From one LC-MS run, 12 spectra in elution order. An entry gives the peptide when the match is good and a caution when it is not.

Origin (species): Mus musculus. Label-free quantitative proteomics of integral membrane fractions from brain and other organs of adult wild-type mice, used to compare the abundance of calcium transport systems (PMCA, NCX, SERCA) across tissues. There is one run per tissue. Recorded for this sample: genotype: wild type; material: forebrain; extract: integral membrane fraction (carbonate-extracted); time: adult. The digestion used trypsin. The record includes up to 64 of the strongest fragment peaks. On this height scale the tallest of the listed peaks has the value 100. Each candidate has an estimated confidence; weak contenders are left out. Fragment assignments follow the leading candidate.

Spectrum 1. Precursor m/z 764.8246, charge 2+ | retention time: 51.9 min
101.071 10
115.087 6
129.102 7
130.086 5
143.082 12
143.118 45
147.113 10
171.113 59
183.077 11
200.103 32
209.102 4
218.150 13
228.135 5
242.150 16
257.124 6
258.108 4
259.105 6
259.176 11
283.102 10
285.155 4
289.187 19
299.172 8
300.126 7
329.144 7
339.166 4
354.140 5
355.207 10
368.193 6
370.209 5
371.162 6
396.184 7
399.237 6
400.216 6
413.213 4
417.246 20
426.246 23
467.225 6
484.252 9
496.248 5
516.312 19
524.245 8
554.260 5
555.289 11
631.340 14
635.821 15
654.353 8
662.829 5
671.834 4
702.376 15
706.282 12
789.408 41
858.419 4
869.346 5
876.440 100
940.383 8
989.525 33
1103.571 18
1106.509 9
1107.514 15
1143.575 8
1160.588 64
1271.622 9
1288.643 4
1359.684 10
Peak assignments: 147.113: y_1 +K, 218.150: y_2 +A, 355.207: y_3 +H, 426.246: y_4 +A, 555.289: y_5 +E, 706.282: y_6 +C[Trioxidation], 869.346: y_7 +Y, 940.383: y_8 +A, 143.082: b_2 +AA, 329.144: b_4 +AD, 129.102: y_1-H2O, 130.086: y_1-NH3, 115.087: a_2
Leading candidate: AAADLM[Oxidation]AYC[Trioxidation]EAHAK
Confidence in the match: tentative, 40%
Neutral mass: 1527.635 Da

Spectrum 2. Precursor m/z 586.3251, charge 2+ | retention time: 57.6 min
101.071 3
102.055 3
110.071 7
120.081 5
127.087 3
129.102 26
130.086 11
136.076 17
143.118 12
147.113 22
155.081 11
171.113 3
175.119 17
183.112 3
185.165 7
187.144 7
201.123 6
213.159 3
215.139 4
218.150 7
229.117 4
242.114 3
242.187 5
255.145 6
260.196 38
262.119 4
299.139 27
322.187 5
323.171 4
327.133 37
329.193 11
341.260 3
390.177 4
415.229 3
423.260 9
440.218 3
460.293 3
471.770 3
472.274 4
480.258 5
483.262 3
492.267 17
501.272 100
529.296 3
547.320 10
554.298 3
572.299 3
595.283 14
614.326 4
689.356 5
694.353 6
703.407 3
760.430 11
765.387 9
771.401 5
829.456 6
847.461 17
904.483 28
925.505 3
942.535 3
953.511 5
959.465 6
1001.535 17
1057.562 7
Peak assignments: 175.119: y_1 +R, 547.320: y_5, 703.407: y_6 +K[Formyl], 760.430: y_7 +G, 847.461: y_8 +S, 904.483: y_9 +G, 1001.535: y_10 +P, 501.272: y_10²⁺, 171.113: b_2 +GL, 829.456: y_8-H2O, 415.229: y_8-H2O²⁺, 492.267: y_10-H2O²⁺, 694.353: b_8-H2O, 143.118: a_2, 242.114: internal PGS
Leading candidate: GLPGSGK[Formyl]STLAR
Confidence in the match: fair, 80%
Also possible: GLPGSGKS[Formyl]TLAR [speculative, 5%]
The site of the modification is ambiguous.
Neutral mass: 1170.636 Da

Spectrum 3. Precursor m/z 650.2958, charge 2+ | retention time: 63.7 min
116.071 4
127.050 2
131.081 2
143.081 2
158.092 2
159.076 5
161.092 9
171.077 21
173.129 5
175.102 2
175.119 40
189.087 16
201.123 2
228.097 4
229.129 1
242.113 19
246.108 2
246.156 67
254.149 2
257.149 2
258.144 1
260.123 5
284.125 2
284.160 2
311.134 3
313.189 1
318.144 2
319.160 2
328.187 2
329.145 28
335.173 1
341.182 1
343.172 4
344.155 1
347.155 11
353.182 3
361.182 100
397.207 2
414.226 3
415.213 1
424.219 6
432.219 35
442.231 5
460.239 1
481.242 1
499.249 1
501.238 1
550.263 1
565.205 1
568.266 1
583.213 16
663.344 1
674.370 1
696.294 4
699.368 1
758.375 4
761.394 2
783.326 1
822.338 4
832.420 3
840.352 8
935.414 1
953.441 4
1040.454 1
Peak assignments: 175.119: y_1 +R, 246.156: y_2 +A, 361.182: y_3 +D, 432.219: y_4 +A, 583.213: y_5 +C[Trioxidation], 696.294: y_6 +L, 783.326: y_7 +S, 840.352: y_8 +G, 953.441: y_9 +I, 189.087: b_2 +TS, 260.123: b_3 +A, 347.155: b_4 +S, 460.239: b_5 +I, 158.092: y_1-NH3, 229.129: y_2-NH3, 343.172: y_3-H2O, 344.155: y_3-NH3, 565.205: y_5-H2O, 822.338: y_8-H2O, 171.077: b_2-H2O, 242.113: b_3-H2O, 329.145: b_4-H2O, 442.231: b_5-H2O, 499.249: b_6-H2O, 699.368: b_8-H2O, 161.092: a_2, 319.160: a_4, 131.081: internal SA-CO, 159.076: internal SA, 173.129: internal SI-CO, 201.123: internal SI, 228.097: internal SAS-H2O, 246.108: internal SAS, 258.144: internal SIG
Leading candidate: TSASIGSLC[Trioxidation]ADAR
Confidence in the match: good, 90%
Matched intensity: 88%; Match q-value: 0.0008; Neutral mass: 1298.577 Da

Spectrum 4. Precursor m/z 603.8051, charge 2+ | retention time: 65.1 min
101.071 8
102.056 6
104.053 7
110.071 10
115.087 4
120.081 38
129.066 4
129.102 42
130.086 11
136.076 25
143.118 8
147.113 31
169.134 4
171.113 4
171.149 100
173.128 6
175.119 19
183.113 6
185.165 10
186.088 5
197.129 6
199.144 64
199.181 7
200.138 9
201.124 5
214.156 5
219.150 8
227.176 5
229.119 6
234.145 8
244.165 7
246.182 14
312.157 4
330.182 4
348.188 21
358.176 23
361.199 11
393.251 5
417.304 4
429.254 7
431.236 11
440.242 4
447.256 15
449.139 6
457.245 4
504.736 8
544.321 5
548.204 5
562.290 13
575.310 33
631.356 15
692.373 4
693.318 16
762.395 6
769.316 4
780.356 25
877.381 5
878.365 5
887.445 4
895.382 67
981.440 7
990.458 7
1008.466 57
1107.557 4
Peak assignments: 147.113: y_1 +K, 234.145: y_2 +S, 348.188: y_3 +N, 447.256: y_4 +V, 693.318: y_6 +MD, 780.356: y_7 +S, 895.382: y_8 +N[Deamidated], 1008.466: y_9 +L, 504.736: y_9²⁺, 199.144: b_2 +VV, 129.102: y_1-H2O, 130.086: y_1-NH3, 990.458: y_9-H2O, 171.149: a_2, 201.124: internal LN[Deamidated]-CO, 229.119: internal LN[Deamidated], 104.053: imm M
Leading candidate: VVLN[Deamidated]SMDVNSK
Confidence in the match: firm, 99%
Matched intensity: 54%; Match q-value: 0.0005; Neutral mass: 1205.596 Da

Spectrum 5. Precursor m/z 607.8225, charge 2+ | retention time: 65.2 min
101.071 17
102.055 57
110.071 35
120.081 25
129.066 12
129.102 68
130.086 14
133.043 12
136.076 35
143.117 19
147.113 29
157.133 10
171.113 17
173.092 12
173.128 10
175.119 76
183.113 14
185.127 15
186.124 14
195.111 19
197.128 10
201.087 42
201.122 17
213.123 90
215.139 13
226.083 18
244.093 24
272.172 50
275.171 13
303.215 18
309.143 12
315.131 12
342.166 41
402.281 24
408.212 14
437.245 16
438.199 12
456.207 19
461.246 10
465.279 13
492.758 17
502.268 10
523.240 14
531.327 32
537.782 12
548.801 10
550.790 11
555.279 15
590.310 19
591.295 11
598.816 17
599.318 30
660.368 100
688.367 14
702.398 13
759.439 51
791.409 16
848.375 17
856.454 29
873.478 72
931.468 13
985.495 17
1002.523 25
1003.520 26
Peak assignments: 175.119: y_1 +R, 303.215: y_2 +K, 402.281: y_3 +V, 531.327: y_4 +E, 660.368: y_5 +E, 759.439: y_6 +V, 873.478: y_7 +N, 437.245: y_7²⁺, 1002.523: y_8 +E, 213.123: b_2 +[Formyl]-IA, 342.166: b_3 +E, 456.207: b_4 +N, 555.279: b_5 +V, 856.454: y_7-NH3, 985.495: y_8-NH3, 492.758: y_8-H2O²⁺, 195.111: b_2-H2O, 438.199: b_4-H2O, 185.127: a_2, 598.816: p-H2O²⁺, 599.318: p-NH3²⁺, 173.092: internal AE-CO, 201.087: internal AE, 226.083: internal EN-H2O, 244.093: internal EN, 315.131: internal AEN, 102.055: imm E, 1003.520: y_8 iso1
Leading candidate: [Formyl]-IAENVEEVKR
Confidence in the match: good, 90%
Matched intensity: 59%; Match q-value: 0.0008; Neutral mass: 1213.630 Da

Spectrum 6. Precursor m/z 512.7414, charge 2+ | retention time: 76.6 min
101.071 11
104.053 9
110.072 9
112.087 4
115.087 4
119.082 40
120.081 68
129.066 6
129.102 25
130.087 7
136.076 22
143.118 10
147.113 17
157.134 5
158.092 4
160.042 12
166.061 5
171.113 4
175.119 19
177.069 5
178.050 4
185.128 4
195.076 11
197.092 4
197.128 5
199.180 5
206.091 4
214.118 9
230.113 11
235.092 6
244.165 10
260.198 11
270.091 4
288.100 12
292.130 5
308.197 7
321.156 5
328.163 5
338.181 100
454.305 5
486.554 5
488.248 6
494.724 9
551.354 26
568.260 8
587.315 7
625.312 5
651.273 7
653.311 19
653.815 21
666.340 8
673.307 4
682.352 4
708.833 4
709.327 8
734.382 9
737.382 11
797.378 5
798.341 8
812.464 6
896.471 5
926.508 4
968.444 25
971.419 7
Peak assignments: 147.113: y_1 +K, 260.198: y_2 +I, 666.340: y_5 +YQD, 737.382: y_6 +A, 160.042: b_1 +[Formyl]-M, 288.100: b_2 +Q, 129.102: y_1-H2O, 130.087: y_1-NH3, 270.091: b_2-H2O, 101.071: imm Q, 104.053: imm M, 136.076: imm Y
Leading candidate: [Formyl]-MQAYQDIK
Confidence in the match: fair, 70%
Neutral mass: 1023.468 Da

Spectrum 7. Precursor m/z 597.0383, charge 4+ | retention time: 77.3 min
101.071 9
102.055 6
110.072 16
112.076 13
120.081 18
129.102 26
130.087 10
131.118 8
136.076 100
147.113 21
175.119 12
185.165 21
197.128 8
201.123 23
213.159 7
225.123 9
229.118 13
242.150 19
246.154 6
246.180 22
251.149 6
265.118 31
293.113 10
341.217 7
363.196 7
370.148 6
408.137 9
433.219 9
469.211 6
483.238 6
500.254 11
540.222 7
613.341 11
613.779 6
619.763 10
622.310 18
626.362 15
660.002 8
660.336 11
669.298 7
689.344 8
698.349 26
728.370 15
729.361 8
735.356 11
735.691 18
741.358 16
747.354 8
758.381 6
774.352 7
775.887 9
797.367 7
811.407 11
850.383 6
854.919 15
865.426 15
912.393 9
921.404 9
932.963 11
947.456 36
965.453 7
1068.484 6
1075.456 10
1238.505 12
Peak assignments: 175.119: y_1 +R, 363.196: y_3 +ST, 500.254: y_4 +H, 613.341: y_5 +I, 728.370: y_6 +D, 865.426: y_7 +H, 433.219: y_7²⁺, 747.354: y_12²⁺, 811.407: y_13²⁺ +K, 854.919: y_14²⁺ +S, 932.963: y_15²⁺ +K[Formyl], 622.310: y_15³⁺, 660.002: y_16³⁺ +I, 698.349: y_17³⁺ +D, 741.358: y_18³⁺ +E, 293.113: b_2 +YE, 408.137: b_3 +D, 483.238: y_4-NH3, 265.118: a_2, 201.123: internal DI-CO, 229.118: internal DI, 251.149: internal LH, 101.071: imm Q, 102.055: imm E, 110.072: imm H, 136.076: imm Y, 660.336: y_16³⁺ iso1
Leading candidate: YEDIK[Formyl]SKEEQELHDIHSTR
Confidence in the match: fair, 80%
Also possible: YEDIKS[Formyl]KEEQELHDIHSTR [speculative, 10%]
The site of the modification is ambiguous.
Neutral mass: 2384.124 Da

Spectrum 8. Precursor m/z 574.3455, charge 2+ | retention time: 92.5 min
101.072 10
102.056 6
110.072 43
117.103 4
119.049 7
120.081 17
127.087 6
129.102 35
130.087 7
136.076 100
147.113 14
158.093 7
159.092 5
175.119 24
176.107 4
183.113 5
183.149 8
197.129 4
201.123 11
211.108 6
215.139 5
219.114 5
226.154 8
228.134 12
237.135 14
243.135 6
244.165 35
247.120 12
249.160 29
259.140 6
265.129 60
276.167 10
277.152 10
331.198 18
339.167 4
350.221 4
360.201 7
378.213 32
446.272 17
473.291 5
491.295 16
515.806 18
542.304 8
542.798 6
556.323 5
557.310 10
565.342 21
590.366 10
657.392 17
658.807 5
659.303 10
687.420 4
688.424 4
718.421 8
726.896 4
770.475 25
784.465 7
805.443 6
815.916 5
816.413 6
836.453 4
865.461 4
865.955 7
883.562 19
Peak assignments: 147.113: y_1 +K, 244.165: y_2 +P, 331.198: y_3 +S, 657.392: y_6 +VQV, 770.475: y_7 +I, 883.562: y_8 +L, 265.129: b_2 +[Formyl]-VH, 378.213: b_3 +L, 491.295: b_4 +I, 590.366: b_5 +V, 718.421: b_6 +Q, 129.102: y_1-H2O, 130.087: y_1-NH3, 226.154: y_2-H2O, 247.120: b_2-H2O, 360.201: b_3-H2O, 473.291: b_4-H2O, 237.135: a_2, 350.221: a_3, 565.342: p-H2O²⁺, 228.134: internal VQ, 101.072: imm Q, 110.072: imm H
Leading candidate: [Formyl]-VHLIVQVSPK
Confidence in the match: good, 85%
Matched intensity: 50%; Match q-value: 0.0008; Neutral mass: 1146.676 Da

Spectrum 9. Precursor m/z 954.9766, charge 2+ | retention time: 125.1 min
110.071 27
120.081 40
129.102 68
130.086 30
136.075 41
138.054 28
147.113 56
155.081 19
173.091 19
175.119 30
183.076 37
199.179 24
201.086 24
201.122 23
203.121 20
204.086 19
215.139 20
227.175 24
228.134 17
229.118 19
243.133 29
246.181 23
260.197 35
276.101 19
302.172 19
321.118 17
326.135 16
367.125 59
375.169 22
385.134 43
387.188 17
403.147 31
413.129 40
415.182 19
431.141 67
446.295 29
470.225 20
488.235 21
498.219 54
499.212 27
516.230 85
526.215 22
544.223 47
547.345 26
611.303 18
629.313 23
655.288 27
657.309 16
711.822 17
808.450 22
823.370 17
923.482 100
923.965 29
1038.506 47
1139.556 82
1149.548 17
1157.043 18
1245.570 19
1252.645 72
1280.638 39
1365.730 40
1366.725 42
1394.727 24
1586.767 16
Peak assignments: 147.113: y_1 +K, 246.181: y_2 +V, 446.295: y_4 +SI, 547.345: y_5 +T, 808.450: y_7 +NF, 923.482: y_8 +D, 1038.506: y_9 +D, 1139.556: y_10 +T, 1252.645: y_11 +L, 1365.730: y_12 +I, 201.086: b_2 +EA, 431.141: b_4 +S[Formyl]D, 544.223: b_5 +I, 657.309: b_6 +I, 129.102: y_1-H2O, 130.086: y_1-NH3, 183.076: b_2-H2O, 413.129: b_4-H2O, 526.215: b_5-H2O, 173.091: a_2, 403.147: a_4, 516.230: a_5, 629.313: a_6, 199.179: internal II-CO, 201.122: internal SI, 215.139: internal LT, 227.175: internal II, 229.118: internal DI, 302.172: internal TSI, 415.182: internal AS[Formyl]DI, 120.081: imm F, 1366.725: y_12 iso1
Leading candidate: EAS[Formyl]DIILTDDNFTSIVK
Confidence in the match: fair, 80%
Neutral mass: 1907.939 Da

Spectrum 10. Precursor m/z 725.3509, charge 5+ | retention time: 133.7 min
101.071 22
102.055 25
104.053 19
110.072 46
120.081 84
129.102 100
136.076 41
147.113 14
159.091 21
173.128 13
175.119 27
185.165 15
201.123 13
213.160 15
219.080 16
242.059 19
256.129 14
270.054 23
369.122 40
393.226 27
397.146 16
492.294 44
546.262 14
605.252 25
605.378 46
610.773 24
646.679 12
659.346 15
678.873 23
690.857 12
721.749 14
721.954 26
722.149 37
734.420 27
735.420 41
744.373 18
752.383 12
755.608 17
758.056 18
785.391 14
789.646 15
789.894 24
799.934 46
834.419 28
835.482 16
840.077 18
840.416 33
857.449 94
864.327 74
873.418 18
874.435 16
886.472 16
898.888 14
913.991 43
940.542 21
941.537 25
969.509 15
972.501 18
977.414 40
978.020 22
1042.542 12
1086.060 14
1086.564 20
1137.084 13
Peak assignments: 175.119: y_1 +R, 393.226: y_3 +FA, 492.294: y_4 +V, 605.378: y_5 +I, 734.420: y_6 +E, 678.873: y_11²⁺, 735.420: y_12²⁺ +I, 799.934: y_13²⁺ +E, 857.449: y_14²⁺ +D, 913.991: y_15²⁺ +L, 978.020: y_16²⁺ +Q, 1042.542: y_17²⁺ +E, 1086.060: y_18²⁺ +S, 758.056: y_19³⁺ +T, 840.077: y_21³⁺ +DM, 864.327: b_8, 977.414: b_9 +L, 610.773: b_11²⁺ +KD, 898.888: b_16²⁺, 969.509: y_16-NH3²⁺, 721.749: p-H2O⁵⁺, 721.954: p-NH3⁵⁺, 185.165: internal IV-CO, 213.160: internal IV, 101.071: imm Q, 102.055: imm E, 104.053: imm M, 110.072: imm H, 120.081: imm F, 722.149: p-NH3⁵⁺ iso1, 840.416: y_21³⁺ iso1, 1086.564: y_18²⁺ iso1
Leading candidate: AC[Carbamidomethyl]VVH[Oxidation]GSDLKDMTSEQLDEILRDHTEIVFAR, carrying a sodium ion in place of a proton (+21.982 Da) at an undetermined site
Confidence in the match: good, 85%
Neutral mass: 3621.718 Da

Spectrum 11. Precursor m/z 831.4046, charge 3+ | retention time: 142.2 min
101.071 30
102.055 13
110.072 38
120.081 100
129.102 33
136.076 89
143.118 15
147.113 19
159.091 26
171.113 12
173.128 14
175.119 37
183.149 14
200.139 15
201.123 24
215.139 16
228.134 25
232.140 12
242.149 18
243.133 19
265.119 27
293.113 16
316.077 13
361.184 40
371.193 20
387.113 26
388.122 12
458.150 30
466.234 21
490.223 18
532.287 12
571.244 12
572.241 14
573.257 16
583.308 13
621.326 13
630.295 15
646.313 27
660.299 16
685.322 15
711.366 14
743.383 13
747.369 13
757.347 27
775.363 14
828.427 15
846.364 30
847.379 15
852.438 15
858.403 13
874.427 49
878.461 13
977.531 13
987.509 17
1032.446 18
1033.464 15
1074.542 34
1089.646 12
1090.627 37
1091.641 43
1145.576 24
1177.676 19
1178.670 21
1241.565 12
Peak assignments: 175.119: y_1 +R, 232.140: y_2 +G, 361.184: y_3 +E, 490.223: y_4 +E, 646.313: y_6 +GV, 775.363: y_7 +T[Formyl], 874.427: y_8 +V, 987.509: y_9 +I, 1074.542: y_10 +S, 1145.576: y_11 +A, 630.295: b_6, 743.383: b_7 +L, 757.347: y_7-H2O, 101.071: a_1, 102.055: imm E, 120.081: imm F
Leading candidate: QAADMILLDDNFASIVT[Formyl]GVEEGR
Confidence in the match: good, 90%
Matched intensity: 33%; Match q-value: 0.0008; Neutral mass: 2491.192 Da

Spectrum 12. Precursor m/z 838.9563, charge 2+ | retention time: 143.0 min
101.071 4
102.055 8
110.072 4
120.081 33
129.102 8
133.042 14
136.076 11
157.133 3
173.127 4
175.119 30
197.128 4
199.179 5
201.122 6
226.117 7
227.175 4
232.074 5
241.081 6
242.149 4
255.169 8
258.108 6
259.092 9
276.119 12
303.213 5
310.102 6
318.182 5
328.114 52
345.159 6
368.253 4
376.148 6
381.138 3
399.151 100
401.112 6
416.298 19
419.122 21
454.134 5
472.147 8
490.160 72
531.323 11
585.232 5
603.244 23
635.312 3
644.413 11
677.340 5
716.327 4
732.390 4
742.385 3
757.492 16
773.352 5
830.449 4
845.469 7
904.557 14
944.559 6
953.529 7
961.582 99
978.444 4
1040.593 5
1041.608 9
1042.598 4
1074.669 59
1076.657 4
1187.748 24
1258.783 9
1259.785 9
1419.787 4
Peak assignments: 175.119: y_1 +R, 303.213: y_2 +K, 416.298: y_3 +L, 531.323: y_4 +D, 644.413: y_5 +L, 757.492: y_6 +L, 904.557: y_7 +F, 961.582: y_8 +G, 1074.669: y_9 +L, 1187.748: y_10 +L, 1258.783: y_11 +A, 259.092: b_2 +[Formyl]-TE, 419.122: b_3 +C[Carbamidomethyl], 490.160: b_4 +A, 603.244: b_5 +L, 716.327: b_6 +L, 773.352: b_7 +G, 944.559: y_8-NH3, 241.081: b_2-H2O, 401.112: b_3-H2O, 472.147: b_4-H2O, 585.232: b_5-H2O, 102.055: a_1, 830.449: p-NH3²⁺, 199.179: internal LL-CO, 227.175: internal LL, 232.074: internal C[Carbamidomethyl]A, 318.182: internal LGF, 345.159: internal C[Carbamidomethyl]AL, 120.081: imm F, 133.042: imm C(cam), 1259.785: y_11 iso1
Leading candidate: [Formyl]-TEC[Carbamidomethyl]ALLGFLLDLKR
Confidence in the match: good, 85%
Matched intensity: 64%; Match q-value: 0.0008; Neutral mass: 1675.898 Da